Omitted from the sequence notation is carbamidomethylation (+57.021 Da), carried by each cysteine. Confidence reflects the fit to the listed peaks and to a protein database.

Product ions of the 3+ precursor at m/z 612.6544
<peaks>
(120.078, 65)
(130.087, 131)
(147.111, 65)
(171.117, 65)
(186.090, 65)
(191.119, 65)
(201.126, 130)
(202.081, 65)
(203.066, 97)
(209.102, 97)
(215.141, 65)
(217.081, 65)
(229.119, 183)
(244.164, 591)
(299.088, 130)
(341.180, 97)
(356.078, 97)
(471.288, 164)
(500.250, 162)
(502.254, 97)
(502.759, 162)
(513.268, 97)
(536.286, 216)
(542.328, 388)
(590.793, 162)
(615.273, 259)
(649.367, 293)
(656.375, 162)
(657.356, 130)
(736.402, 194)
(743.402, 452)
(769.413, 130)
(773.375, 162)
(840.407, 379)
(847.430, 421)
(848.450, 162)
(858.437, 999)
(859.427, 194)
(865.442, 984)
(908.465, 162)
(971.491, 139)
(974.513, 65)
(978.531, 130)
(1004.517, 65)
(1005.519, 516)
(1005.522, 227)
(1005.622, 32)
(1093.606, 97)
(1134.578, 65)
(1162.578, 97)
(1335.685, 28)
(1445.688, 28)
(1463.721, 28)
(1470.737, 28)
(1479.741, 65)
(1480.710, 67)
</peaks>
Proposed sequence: LDVHALSELDSNANIPK
Assignment confidence: very high
Precursor error: -0.6 ppm; Intensity explained: 63%; Bonds covered: 12 of 16; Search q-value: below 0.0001; Precursor neutral mass: 1834.941 Da; Residues the ladder does not order: L1-D2, V3-A5, N14-I15
Ion assignments:
  130.087 y1-NH3
  147.111 y1
  201.126 a2
  202.081 internal SN
  203.066 internal DS
  209.102 internal HA
  217.081 internal SE
  229.119 b2
  244.164 y2
  471.288 y4
  536.286 b5
  542.328 y5
  590.793 b11^2
  649.367 b6
  656.375 y6
  736.402 b7
  743.402 y7
  840.407 y8-H2O
  847.430 b8-H2O
  858.437 y8
  865.442 b8
  978.531 b9
  1162.578 b11-H2O

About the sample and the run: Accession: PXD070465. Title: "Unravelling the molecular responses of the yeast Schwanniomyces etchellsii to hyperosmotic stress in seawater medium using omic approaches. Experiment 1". Sample details: organism: Schwanniomyces etchellsii; strain: CECT 11406; material: yeast cells. The enzyme used for digestion was trypsin. The instrument in this experiment was TripleTOF 6600+.